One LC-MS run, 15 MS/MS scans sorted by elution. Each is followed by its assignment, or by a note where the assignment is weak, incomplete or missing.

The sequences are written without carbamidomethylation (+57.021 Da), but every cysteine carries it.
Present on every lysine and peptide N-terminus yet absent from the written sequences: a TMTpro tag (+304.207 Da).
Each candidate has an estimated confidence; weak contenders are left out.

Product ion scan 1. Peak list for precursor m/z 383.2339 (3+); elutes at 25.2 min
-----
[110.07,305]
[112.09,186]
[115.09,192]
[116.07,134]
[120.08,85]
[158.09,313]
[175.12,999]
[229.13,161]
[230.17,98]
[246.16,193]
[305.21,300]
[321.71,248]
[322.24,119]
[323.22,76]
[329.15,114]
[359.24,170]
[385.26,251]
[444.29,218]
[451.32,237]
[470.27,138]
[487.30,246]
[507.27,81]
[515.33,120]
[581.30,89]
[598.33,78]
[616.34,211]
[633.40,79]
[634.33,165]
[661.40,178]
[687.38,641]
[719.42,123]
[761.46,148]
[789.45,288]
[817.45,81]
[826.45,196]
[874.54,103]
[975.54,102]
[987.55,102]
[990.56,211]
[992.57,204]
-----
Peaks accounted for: 175.12 is y1 +R, 246.16 is y2 +A, 359.24 is y3 +L, 487.30 is y4 +Q, 616.34 is y5 +E, 687.38 is y6 +A, 661.40 is b3 +RAE, 789.45 is b4 +Q, 158.09 is y1-NH3, 229.13 is y2-NH3, 470.27 is y4-NH3, 598.33 is y5-H2O, 515.33 is b2-NH3, 633.40 is a3, 761.46 is a4, 329.15 is int. AEQ, 112.09 is Imm-R-NH3, 305.21 is intact tag
Potential peptides:
1) RAEQLAR (99%)
Explained intensity: 57%

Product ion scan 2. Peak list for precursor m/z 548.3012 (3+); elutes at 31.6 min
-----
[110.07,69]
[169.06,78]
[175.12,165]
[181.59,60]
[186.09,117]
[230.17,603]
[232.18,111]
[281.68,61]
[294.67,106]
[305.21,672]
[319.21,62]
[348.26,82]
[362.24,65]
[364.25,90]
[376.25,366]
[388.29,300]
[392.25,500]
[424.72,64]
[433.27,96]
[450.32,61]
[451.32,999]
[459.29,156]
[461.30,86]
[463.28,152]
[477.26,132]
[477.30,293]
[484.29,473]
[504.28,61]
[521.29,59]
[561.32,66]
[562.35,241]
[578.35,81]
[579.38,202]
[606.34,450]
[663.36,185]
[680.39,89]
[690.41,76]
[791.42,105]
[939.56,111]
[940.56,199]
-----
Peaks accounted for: 451.32 is y1 +K, 579.38 is y2 +Q, 376.25 is b1 +A, 477.30 is b2 +T, 606.34 is b3 +E, 663.36 is b4 +G, 791.42 is b5 +Q, 562.35 is y2-NH3, 281.68 is y2-NH3^2+, 690.41 is y3-H2O, 459.29 is b2-H2O, 348.26 is a1, 578.35 is a3, 186.09 is int. GQ, 305.21 is intact tag
Potential peptides:
1) ATEGQGSEQK (99%)
Explained intensity: 51%

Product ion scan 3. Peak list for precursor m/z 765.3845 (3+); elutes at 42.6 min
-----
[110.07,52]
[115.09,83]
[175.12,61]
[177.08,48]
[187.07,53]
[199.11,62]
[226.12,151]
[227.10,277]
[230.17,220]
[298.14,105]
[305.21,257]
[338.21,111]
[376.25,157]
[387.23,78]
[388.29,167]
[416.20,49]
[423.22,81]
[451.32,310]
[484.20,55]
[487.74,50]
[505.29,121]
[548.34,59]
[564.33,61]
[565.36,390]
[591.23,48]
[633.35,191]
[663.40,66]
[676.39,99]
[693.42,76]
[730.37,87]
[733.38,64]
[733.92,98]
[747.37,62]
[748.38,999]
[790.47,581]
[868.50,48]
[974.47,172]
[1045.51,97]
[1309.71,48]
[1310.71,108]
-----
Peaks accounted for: 451.32 is y1 +K, 565.36 is y2 +N, 693.42 is y3 +Q, 790.47 is y4 +P, 376.25 is b1 +A, 505.29 is b2 +E, 633.35 is b3 +Q, 748.38 is b4 +D, 974.47 is b6 +PE, 1045.51 is b7 +A, 548.34 is y2-NH3, 676.39 is y3-NH3, 387.23 is y4-NH3^2+, 730.37 is b4-H2O, 187.07 is int. AD, 199.11 is int. PE-CO, 226.12 is int. PQ, 227.10 is int. PE, 298.14 is int. PEA, 484.20 is int. PEAAD, 305.21 is intact tag
Potential peptides:
1) AEQDPEAADSGEPQNK (99%)
Explained intensity: 74%

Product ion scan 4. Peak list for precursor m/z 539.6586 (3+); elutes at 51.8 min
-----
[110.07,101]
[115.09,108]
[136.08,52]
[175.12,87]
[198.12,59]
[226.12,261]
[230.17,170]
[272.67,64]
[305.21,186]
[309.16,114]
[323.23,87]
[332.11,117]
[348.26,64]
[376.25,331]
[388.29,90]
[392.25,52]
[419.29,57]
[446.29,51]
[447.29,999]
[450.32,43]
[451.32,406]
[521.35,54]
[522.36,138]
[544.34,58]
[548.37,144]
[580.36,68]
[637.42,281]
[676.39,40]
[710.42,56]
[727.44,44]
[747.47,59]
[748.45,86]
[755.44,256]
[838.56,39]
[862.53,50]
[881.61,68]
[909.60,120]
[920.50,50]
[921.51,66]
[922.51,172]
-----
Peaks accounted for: 451.32 is y1 +K, 637.42 is y3 +VS, 862.53 is y5 +PQ, 376.25 is b1 +A, 447.29 is b2 +A, 544.34 is b3 +P, 755.44 is b5 +PN, 747.47 is y4-H2O, 748.45 is y4-NH3, 348.26 is a1, 419.29 is a2, 727.44 is a5, 198.12 is int. PQ-CO, 226.12 is int. PQ, 309.16 is int. PPN, 305.21 is intact tag
Potential peptides:
1) AAPPNPQVSK (99%)
Explained intensity: 62%

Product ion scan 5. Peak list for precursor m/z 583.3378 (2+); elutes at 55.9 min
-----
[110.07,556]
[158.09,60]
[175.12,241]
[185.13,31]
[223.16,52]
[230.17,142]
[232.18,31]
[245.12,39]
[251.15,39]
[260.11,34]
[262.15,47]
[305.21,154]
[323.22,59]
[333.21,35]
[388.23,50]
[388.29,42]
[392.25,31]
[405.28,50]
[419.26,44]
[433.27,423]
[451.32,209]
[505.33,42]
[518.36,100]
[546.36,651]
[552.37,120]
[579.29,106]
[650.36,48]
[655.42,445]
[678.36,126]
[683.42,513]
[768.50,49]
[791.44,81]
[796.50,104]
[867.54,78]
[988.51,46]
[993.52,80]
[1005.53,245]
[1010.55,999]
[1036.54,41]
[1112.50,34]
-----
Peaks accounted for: 175.12 is y1 +R, 262.15 is y2 +S, 419.26 is b1 +N, 579.29 is b2 +C, 678.36 is b3 +V, 791.44 is b4 +L, 158.09 is y1-NH3, 245.12 is y2-NH3, 650.36 is a3, 305.21 is intact tag
Potential peptides:
1) NCVLLSR (90%)
Explained intensity: 15%

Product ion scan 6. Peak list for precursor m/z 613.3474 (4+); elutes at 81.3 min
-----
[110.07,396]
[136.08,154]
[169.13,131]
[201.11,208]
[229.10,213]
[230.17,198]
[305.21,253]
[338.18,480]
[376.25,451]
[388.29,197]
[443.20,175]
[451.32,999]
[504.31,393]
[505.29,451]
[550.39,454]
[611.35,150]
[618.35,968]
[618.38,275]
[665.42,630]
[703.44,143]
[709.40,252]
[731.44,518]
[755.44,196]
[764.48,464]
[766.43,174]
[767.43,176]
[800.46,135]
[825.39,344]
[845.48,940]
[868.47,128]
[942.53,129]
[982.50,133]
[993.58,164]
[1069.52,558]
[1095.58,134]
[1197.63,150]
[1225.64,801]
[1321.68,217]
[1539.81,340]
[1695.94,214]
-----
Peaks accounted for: 338.18 is y2 +YR, 825.39 is y6, 1695.94 is y11, 376.25 is b1 +A, 505.29 is b2 +E, 618.38 is b3 +L, 755.44 is b4 +H, 110.07 is Imm-H, 136.08 is Imm-Y, 305.21 is intact tag
Potential peptides:
1) AELHPVELKPFQDYR (90%)
Explained intensity: 24%

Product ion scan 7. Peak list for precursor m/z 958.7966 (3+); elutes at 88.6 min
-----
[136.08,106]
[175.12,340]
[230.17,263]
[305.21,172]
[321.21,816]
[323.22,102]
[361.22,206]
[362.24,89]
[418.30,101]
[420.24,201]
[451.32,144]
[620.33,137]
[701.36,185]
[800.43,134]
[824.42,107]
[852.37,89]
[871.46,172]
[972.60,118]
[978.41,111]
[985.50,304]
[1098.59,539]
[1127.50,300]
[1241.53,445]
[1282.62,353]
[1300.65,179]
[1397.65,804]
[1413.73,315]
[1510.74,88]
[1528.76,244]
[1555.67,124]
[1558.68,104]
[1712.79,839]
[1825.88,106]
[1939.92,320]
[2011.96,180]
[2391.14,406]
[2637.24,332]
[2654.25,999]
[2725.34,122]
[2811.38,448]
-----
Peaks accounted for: 175.12 is y1 +R, 361.22 is y3 +SV, 420.24 is b1 +D, 1282.62 is b8, 1397.65 is b9 +D, 1510.74 is b10 +L, 1712.79 is b12 +SD, 1825.88 is b13 +L, 1939.92 is b14 +N, 701.36 is y6-CH4SO, 800.43 is y7-CH4SO, 871.46 is y8-CH4SO, 985.50 is y9-CH4SO, 1098.59 is y10-CH4SO, 1300.65 is y12-CH4SO, 1413.73 is y13-CH4SO, 1528.76 is y14-CH4SO, 1127.50 is y19-NH3^2+, 2391.14 is y21-CH4SO, 136.08 is Imm-Y, 305.21 is intact tag
Potential peptides:
1) DALRDEYDDLSDLNAVQM[+15.9949]ESVR (90%)
Explained intensity: 57%

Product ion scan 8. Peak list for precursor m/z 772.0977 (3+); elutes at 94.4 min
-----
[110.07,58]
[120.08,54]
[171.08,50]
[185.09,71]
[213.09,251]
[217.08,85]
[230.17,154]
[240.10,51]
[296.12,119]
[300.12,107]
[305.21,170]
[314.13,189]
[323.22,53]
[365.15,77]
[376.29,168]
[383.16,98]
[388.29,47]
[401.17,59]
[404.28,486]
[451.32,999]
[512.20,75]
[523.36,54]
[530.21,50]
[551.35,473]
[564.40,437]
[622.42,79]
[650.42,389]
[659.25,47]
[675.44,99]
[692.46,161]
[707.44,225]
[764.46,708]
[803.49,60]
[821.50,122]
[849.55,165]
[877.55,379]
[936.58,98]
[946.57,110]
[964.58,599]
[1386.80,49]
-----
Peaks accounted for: 451.32 is y1 +K, 564.40 is y2 +I, 692.46 is y3 +Q, 821.50 is y4 +E, 404.28 is b1 +V, 551.35 is b2 +F, 650.42 is b3 +V, 707.44 is b4 +G, 764.46 is b5 +G, 877.55 is b6 +L, 964.58 is b7 +S, 675.44 is y3-NH3, 803.49 is y4-H2O, 946.57 is b7-H2O, 376.29 is a1, 523.36 is a2, 622.42 is a3, 849.55 is a6, 936.58 is a7, 185.09 is int. SP, 213.09 is int. PD, 217.08 is int. DT, 296.12 is int. PDT-H2O, 300.12 is int. SPD, 314.13 is int. PDT, 401.17 is int. SPDT, 530.21 is int. PDTSE, 659.25 is int. PDTSEE, 120.08 is Imm-F, 305.21 is intact tag
Potential peptides:
1) VFVGGLSPDTSEEQIK (99%)
Explained intensity: 91%

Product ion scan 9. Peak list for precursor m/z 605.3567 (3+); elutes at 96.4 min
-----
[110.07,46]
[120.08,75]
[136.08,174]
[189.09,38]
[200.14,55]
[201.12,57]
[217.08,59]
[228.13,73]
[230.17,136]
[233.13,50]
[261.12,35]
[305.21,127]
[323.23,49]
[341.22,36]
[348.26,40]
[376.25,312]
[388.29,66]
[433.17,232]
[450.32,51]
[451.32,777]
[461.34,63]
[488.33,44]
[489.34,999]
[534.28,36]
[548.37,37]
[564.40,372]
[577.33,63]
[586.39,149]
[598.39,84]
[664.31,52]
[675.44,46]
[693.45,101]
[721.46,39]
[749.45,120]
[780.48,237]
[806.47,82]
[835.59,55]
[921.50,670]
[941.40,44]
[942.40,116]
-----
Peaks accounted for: 451.32 is y1 +K, 564.40 is y2 +L, 693.45 is y3 +E, 780.48 is y4 +S, 376.25 is b1 +A, 489.34 is b2 +L, 586.39 is b3 +P, 749.45 is b4 +Y, 806.47 is b5 +G, 921.50 is b6 +D, 675.44 is y3-H2O, 348.26 is a1, 461.34 is a2, 721.46 is a4, 189.09 is int. SE-CO, 201.12 is int. IS, 217.08 is int. SE, 233.13 is int. PY-CO, 261.12 is int. PY, 433.17 is int. PYGD, 136.08 is Imm-Y, 305.21 is intact tag
Potential peptides:
1) ALPYGDISELK (99%)
Explained intensity: 81%

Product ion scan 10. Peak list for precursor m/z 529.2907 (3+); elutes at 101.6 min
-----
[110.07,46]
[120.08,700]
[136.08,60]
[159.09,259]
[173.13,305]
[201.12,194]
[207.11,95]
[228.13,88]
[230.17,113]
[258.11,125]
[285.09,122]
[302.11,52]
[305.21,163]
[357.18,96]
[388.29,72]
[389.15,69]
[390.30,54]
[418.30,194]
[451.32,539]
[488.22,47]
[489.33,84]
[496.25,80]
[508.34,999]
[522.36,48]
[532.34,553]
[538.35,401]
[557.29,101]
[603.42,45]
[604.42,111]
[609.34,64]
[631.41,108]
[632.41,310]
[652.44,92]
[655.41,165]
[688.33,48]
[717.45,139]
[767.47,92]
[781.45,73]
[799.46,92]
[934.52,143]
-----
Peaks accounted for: 496.25 is y4, 609.34 is y5 +I, 418.30 is b1 +L, 489.33 is b2 +A, 717.45 is b4 +LD, 390.30 is a1, 136.08 is Imm-Y, 305.21 is intact tag
Potential peptides:
1) LALDMEISAYR (90%)
Explained intensity: 12%

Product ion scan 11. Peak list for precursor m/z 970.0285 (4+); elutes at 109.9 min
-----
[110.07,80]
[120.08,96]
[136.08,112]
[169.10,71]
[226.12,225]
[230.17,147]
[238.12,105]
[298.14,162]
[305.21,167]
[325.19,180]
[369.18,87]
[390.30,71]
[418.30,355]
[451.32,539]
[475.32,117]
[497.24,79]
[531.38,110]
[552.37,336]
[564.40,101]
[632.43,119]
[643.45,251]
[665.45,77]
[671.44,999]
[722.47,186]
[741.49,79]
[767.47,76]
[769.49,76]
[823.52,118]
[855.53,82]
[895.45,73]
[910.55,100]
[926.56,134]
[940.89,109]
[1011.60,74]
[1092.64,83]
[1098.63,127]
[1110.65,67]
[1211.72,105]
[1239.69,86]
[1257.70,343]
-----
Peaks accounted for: 451.32 is y1 +K, 552.37 is y2 +T, 665.45 is y3 +L, 722.47 is y4 +G, 823.52 is y5 +T, 910.55 is y6 +S, 1011.60 is y7 +T, 1098.63 is y8 +S, 1211.72 is y9 +L, 418.30 is b1 +L, 475.32 is b2 +G, 671.44 is b4 +PV, 855.53 is b6 +PS, 926.56 is b7 +A, 1257.70 is b10 +TTE, 1110.65 is b9-H2O, 1239.69 is b10-H2O, 390.30 is a1, 643.45 is a4, 169.10 is int. PA, 226.12 is int. PQ, 298.14 is int. EPA, 325.19 is int. PQV, 369.18 is int. PAEA, 497.24 is int. PAEAQ, 305.21 is intact tag
Potential peptides:
1) LGPVPSATTEPAEAQSATSELPQVLSTSTGLTK (90%)
Explained intensity: 79%

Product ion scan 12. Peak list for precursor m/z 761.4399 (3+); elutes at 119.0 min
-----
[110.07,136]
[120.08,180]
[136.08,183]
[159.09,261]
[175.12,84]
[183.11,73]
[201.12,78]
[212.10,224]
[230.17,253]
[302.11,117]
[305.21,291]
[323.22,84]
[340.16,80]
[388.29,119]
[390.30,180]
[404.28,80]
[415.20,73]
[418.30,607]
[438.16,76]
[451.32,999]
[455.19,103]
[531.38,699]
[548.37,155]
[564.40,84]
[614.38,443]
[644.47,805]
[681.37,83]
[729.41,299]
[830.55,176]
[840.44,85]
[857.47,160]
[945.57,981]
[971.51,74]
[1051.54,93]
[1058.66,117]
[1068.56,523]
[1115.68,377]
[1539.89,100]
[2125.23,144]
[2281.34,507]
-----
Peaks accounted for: 451.32 is y1 +K, 614.38 is y2 +Y, 729.41 is y3 +D, 857.47 is y4 +Q, 971.51 is y5 +N, 1068.56 is y6 +P, 418.30 is b1 +I, 531.38 is b2 +I, 644.47 is b3 +L, 830.55 is b4 +W, 945.57 is b5 +D, 1058.66 is b6 +I, 1115.68 is b7 +G, 840.44 is y4-NH3, 1051.54 is y6-NH3, 390.30 is a1, 212.10 is int. PN, 302.11 is int. WD, 340.16 is int. PNQ, 415.20 is int. LWD, 455.19 is int. PNQD, 136.08 is Imm-Y, 159.09 is Imm-W, 305.21 is intact tag
Potential peptides:
1) IILWDIGVPNQDYK (99%)
Explained intensity: 78%

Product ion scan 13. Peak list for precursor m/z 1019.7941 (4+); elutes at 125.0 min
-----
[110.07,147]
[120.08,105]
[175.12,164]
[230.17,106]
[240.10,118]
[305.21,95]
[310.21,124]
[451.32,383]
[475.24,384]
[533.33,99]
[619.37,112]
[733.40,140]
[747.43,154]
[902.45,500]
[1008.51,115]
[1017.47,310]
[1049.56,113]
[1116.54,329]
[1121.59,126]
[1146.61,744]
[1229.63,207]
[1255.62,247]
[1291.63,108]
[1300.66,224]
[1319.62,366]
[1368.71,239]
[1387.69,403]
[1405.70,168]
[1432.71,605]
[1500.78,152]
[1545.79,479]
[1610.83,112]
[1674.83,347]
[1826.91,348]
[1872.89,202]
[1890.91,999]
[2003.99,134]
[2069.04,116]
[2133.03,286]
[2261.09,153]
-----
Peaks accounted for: 451.32 is y1 +K, 1049.56 is y6, 1146.61 is y7 +P, 619.37 is b4, 747.43 is b5 +Q, 1008.51 is b7 +TC, 1121.59 is b8 +I, 120.08 is Imm-F, 305.21 is intact tag
Potential peptides:
1) GGSLQTCIFEEQPTLPVLLPTSSGLPPGWEEK (60%)
2) something else (40%)

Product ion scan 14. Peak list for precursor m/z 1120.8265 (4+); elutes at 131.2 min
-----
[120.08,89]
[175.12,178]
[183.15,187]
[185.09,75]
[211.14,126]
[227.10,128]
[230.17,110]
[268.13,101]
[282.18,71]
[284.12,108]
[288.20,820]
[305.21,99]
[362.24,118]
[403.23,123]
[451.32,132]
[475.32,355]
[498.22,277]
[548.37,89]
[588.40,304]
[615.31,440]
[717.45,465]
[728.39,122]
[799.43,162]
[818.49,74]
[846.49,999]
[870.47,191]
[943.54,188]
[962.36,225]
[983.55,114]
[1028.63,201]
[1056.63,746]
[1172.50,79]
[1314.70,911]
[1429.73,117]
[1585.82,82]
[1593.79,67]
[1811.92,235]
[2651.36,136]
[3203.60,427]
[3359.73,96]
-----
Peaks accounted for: 175.12 is y1 +R, 288.20 is y2 +I, 403.23 is y3 +D, 615.31 is y5 +PD, 728.39 is y6 +L, 799.43 is y7 +A, 870.47 is y8 +A, 983.55 is y9 +L, 1314.70 is y12 +PSF, 1429.73 is y13 +D, 1585.82 is y15 +GV, 1811.92 is y17 +PE, 362.24 is b1 +G, 475.32 is b2 +I, 588.40 is b3 +L, 717.45 is b4 +E, 846.49 is b5 +E, 943.54 is b6 +P, 1056.63 is b7 +L, 2651.36 is b23-H2O, 818.49 is a5, 1028.63 is a7, 183.15 is int. PL-CO, 185.09 is int. PS, 211.14 is int. PL, 227.10 is int. EP, 282.18 is int. PLA, 284.12 is int. PEG, 498.22 is int. PEGVD, 120.08 is Imm-F, 305.21 is intact tag
Potential peptides:
1) GILEEPLPSTSSEEEDPLAGISLPEGVDPSFLAALPDDIR (90%)
Explained intensity: 86%

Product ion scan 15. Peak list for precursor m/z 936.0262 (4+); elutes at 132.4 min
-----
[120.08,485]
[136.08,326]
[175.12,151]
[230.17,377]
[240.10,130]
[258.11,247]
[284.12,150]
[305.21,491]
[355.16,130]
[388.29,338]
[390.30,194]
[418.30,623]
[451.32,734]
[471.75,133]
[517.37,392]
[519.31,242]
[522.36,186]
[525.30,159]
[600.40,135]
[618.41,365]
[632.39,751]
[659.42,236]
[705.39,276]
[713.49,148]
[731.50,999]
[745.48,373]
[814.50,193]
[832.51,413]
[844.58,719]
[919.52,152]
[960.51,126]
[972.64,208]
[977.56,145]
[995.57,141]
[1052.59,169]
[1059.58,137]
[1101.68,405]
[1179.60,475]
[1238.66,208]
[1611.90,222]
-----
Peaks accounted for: 451.32 is y1 +K, 1179.60 is y7, 1611.90 is y8 +K, 418.30 is b1 +L, 517.37 is b2 +V, 618.41 is b3 +T, 731.50 is b4 +L, 844.58 is b5 +L, 972.64 is b6 +Q, 1101.68 is b7 +E, 600.40 is b3-H2O, 713.49 is b4-H2O, 390.30 is a1, 240.10 is int. QE-H2O, 258.11 is int. QE, 305.21 is intact tag
Potential peptides:
1) LVTLLQEVDTIEQETIKPLDDCQK (90%)
Explained intensity: 52%

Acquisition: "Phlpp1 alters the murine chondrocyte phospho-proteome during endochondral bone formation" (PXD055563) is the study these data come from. This one is from Mus musculus. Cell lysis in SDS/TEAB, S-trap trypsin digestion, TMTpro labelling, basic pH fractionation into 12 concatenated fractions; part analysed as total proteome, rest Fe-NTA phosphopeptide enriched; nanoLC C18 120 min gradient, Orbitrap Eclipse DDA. Sample conditions: material: chondrocytes; extract: total protein (unenriched); fraction: 07. The digesting enzyme was trypsin.